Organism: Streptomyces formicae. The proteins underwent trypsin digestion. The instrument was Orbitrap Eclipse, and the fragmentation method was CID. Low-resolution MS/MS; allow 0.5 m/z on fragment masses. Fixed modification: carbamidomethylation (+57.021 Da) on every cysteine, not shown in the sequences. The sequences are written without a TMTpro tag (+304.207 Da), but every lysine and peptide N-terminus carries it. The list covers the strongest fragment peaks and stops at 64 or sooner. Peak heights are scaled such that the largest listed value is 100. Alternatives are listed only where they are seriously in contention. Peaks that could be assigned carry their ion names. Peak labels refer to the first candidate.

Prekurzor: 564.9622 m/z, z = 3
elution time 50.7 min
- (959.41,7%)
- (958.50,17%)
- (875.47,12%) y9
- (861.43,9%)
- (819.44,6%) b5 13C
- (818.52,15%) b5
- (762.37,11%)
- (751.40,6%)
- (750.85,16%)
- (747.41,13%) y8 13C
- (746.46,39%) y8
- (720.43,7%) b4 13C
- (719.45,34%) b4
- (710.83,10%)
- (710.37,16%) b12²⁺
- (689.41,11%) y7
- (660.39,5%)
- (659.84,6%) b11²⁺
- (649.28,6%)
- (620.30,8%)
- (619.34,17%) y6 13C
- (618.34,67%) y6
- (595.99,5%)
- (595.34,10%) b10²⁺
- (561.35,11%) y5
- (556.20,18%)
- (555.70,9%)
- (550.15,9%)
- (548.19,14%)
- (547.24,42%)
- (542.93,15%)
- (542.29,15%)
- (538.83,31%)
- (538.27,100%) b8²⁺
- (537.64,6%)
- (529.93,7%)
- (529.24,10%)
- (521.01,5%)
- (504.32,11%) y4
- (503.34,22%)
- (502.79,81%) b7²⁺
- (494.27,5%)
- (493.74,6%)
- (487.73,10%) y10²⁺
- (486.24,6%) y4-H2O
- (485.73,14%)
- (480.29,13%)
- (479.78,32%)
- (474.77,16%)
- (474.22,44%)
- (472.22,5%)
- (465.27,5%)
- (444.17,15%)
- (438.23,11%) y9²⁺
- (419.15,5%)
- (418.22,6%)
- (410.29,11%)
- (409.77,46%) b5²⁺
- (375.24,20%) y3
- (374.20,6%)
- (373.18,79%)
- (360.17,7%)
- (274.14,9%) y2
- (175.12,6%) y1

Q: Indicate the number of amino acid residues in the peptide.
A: It has 14 residues.

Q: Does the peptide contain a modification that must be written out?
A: No modifications to list.

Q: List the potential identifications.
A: DAEVVEGAGGETVR - 0.99